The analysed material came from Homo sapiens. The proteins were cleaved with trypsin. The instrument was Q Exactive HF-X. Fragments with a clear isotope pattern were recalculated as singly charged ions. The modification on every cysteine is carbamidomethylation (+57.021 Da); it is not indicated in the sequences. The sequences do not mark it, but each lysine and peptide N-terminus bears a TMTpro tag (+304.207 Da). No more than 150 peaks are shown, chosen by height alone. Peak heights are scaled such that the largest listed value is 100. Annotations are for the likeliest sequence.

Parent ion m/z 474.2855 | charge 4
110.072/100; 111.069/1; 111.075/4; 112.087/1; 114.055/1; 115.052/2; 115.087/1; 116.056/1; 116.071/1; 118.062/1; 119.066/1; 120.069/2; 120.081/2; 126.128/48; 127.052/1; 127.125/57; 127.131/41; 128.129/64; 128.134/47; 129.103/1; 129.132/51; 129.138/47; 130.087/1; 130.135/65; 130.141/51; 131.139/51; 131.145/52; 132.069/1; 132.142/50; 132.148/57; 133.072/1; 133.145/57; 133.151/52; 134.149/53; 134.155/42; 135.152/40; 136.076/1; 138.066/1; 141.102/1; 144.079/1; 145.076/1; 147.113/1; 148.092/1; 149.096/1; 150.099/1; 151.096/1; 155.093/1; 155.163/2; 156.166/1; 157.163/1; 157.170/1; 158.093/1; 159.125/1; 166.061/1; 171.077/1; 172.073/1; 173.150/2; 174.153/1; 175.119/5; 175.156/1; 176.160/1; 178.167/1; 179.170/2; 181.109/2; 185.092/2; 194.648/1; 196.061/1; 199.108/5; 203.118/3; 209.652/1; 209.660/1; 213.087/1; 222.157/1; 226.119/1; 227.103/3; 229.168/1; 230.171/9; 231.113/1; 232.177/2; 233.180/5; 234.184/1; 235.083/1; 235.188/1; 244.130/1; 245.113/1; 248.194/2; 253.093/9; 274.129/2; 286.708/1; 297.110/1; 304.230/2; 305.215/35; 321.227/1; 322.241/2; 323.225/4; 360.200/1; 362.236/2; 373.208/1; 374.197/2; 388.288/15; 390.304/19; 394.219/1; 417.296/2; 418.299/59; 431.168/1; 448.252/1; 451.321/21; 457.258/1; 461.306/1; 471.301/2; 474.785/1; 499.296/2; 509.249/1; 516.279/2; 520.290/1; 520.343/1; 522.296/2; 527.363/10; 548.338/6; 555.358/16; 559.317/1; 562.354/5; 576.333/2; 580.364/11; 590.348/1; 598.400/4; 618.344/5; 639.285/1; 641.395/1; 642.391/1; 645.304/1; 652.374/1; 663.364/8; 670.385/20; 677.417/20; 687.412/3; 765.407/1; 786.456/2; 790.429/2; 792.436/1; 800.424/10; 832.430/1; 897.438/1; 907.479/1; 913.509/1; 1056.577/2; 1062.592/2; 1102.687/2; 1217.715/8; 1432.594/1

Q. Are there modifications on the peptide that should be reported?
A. No, none to report.

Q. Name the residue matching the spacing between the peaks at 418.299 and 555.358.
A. They sit 137.059 apart, and that matches histidine (H) (residue mass 137.059).

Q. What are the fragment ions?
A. 451.321 [y1] | 580.364 [y2] | 677.417 [y3] | 792.436 [y4] | 418.299 [b1] | 555.358 [b2] | 670.385 [b3] | 1102.687 [b4] | 1217.715 [b5] | 562.354 [y2-H2O] | 652.374 [b3-H2O] | 390.304 [a1] | 527.363 [a2] | 642.391 [a3] | 185.092 [int. DP-CO] | 199.108 [int. PE-CO] | 213.087 [int. DP] | 227.103 [int. PE] | 253.093 [int. HD] | 520.343 [int. DK-CO] | 548.338 [int. DK] | 663.364 [int. DKD] | 800.424 [int. HDKD] | 110.072 [immonium H] | 305.215 [cleaved tag] | 126.128 [tag reporter] | 127.125 [tag reporter] | 127.131 [tag reporter] | 128.129 [tag reporter] | 128.134 [tag reporter] | 129.132 [tag reporter] | 129.138 [tag reporter] | 130.135 [tag reporter] | 130.141 [tag reporter] | 131.139 [tag reporter] | 131.145 [tag reporter] | 132.142 [tag reporter] | 132.148 [tag reporter] | 133.145 [tag reporter] | 133.151 [tag reporter] | 134.149 [tag reporter] | 134.155 [tag reporter] | 135.152 [tag reporter] | 111.075 [immonium H 13C]

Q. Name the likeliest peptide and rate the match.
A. LHDKDPEK (prob. 99%)

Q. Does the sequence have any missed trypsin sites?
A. The peptide has 1, after K4.

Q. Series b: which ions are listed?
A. b1, b2, b3, b4 and b5.

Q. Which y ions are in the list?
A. y1, y2, y3 and y4.